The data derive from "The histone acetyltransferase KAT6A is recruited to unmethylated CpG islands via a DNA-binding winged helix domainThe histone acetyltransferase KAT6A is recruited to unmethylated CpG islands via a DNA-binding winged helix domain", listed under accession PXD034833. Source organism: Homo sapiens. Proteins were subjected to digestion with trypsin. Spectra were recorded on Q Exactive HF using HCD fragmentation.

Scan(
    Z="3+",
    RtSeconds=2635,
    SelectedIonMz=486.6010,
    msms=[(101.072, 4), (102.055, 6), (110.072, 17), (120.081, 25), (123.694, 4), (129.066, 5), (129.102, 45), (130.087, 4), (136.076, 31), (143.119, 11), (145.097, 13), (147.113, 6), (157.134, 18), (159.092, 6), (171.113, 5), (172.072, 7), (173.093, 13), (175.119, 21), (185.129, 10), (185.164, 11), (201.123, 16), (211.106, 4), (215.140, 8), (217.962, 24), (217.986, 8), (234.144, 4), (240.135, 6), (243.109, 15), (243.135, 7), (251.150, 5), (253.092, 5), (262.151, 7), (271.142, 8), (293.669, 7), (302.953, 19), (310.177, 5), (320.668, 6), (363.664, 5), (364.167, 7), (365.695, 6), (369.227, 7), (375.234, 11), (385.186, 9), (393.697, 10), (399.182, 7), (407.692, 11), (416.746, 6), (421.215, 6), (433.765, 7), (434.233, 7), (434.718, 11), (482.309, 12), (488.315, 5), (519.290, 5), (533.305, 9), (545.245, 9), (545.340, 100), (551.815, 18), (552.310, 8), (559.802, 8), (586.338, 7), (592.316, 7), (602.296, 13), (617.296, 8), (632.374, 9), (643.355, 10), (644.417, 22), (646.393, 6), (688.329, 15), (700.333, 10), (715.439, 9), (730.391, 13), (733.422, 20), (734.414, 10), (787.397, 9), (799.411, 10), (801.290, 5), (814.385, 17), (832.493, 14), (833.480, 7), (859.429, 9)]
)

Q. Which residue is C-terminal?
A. The residue is arginine (R).

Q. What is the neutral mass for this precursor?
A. Taking the proton mass 1.00728 off the m/z and then multiplying by 3 gives 1456.781 Da.

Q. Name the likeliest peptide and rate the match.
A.
#1 HKAYENAVGILSR: 0.98

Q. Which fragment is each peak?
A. 545.340 (y5) | 136.076 (imm(Y)) | 644.417 (y6) | 175.119 (y1) | 110.072 (imm(H)) | 814.385 (b7) | 375.234 (y3) | 407.692 (b7 2+) | 715.439 (y7) | 262.151 (y2) | 399.182 (b7-NH3 2+) | 102.055 (imm(E)) | 488.315 (y4) | 363.664 (b6-NH3 2+)

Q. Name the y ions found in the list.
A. y1, y2, y3, y4, y5, y6 and y7.

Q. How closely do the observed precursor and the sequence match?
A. The computed m/z is 486.6002; the error is therefore +1.7 ppm.

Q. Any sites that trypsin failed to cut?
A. Total missed: 1 (after K2).

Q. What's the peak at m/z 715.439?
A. That's y7 at m/z 715.439, in other words the last 7 residues (AVGILSR), charge 1+.